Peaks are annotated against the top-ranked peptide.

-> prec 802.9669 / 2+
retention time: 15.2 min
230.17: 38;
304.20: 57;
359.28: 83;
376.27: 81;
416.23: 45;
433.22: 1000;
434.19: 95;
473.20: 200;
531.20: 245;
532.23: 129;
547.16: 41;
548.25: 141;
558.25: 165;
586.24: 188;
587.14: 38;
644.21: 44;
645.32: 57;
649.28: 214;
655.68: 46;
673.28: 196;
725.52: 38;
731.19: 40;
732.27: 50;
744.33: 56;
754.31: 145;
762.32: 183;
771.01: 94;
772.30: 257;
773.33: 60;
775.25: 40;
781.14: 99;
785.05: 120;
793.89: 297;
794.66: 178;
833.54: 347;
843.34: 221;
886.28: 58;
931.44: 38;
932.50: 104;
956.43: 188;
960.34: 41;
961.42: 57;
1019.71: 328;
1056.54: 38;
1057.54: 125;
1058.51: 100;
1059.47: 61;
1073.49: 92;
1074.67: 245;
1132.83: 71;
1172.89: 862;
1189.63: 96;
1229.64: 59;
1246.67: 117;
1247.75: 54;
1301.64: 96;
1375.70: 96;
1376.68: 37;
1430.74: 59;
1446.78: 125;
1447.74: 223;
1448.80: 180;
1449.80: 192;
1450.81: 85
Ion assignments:
376.27,y1
433.22,y2
548.25,y3
649.28,y4
762.32,y5
833.54,y6
932.50,y7
1019.71,y8
1246.67,y10
359.28,b1
473.20,b2
586.24,b3
673.28,b4
772.30,b5
843.34,b6
956.43,b7
1057.54,b8
416.23,y2-NH3
531.20,y3-NH3
754.31,b5-H2O
558.25,a3
645.32,a4
793.89,precursor-H2O^2
434.19,y2 iso1
587.14,b3 iso1
773.33,b5 iso1
1058.51,b8 iso1
1247.75,y10 iso1
Matches:
1. [TMT6plex]-ENISVALTDGK[TMT6plex], probability 0.99
Mods: a TMT 6/10/11-plex tag on the N-terminus and a TMT 6/10/11-plex tag on K11
Formula: C64[13C]8H123N15[15N]2O23
Precursor error: +0.4 ppm
Explained intensity: 58%
Protein's organism: Homo sapiens

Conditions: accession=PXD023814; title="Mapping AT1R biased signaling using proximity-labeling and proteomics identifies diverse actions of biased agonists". Species sampled: Homo sapiens. Doxycycline-induced AT1R-APEX cells, biotin-phenol/H2O2 labeling, TCA precipitation, streptavidin enrichment, LysC/trypsin on-bead digestion, SL-TMT labeling and pooling, Sep-Pak C18; Orbitrap Fusion / Fusion Lumos LC-MS/MS. Recorded for this sample: material: cells (streptavidin-enriched proximity-labeled proteins); genotype: doxycycline-inducible AT1R-APEX overexpression; extract: biotin-streptavidin enrichment; method: TMT multiplexed labeling, Orbitrap. The digesting enzyme was trypsin. MS2 fragmentation method: CID. Low-resolution MS/MS; allow 0.5 m/z on fragment masses.